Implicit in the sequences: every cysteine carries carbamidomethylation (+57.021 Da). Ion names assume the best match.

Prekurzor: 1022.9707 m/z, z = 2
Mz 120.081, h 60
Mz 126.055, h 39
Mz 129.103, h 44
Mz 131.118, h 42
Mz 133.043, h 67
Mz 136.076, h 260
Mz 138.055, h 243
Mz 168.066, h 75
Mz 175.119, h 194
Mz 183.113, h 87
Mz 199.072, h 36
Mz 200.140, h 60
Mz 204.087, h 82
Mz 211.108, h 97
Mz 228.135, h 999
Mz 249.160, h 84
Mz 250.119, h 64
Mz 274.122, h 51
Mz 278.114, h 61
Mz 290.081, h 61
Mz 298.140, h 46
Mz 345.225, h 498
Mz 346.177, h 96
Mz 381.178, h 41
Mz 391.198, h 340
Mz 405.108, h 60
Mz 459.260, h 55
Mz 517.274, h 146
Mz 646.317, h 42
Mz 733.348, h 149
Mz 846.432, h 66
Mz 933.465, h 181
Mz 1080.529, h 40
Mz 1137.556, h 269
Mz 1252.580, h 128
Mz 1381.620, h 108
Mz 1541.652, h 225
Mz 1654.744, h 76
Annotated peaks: [(120.081, "imm. F"), (133.043, "imm. C(cam)"), (136.076, "imm. Y"), (175.119, "y1"), (200.140, "a2"), (211.108, "b2-NH3"), (228.135, "b2"), (250.119, "int. NY-CO"), (274.122, "int. IC"), (278.114, "int. NY"), (290.081, "int. CE"), (345.225, "y3"), (391.198, "b3"), (405.108, "int. CED"), (517.274, "y5"), (646.317, "y6"), (733.348, "y7"), (846.432, "y8"), (933.465, "y9"), (1080.529, "y10"), (1137.556, "y11"), (1252.580, "y12"), (1381.620, "y13"), (1541.652, "y14"), (1654.744, "y15")]
Best hit: LNYICEDGFSLSEGDGIR
Posterior probability: 99%
PTMs: only the fixed ones
Elemental formula: C87H133N23O32S
Calculated monoisotopic mass: 2043.9208 Da
Error: +3.0 ppm
Matched intensity: 82%
Bond coverage: 14 of 17
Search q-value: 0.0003
Organism: Equus caballus
Observed mass: 2043.927 Da
Stretches of unproven order: L1-N2, G14-D15, G16-I17

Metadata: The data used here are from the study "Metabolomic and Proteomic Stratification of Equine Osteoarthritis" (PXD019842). The sample under study is from Equus caballus. The sample: material: synovial fluid; extract: native (no depletion). The protease here was trypsin. The mass spectrometer used for acquisition was Q Exactive.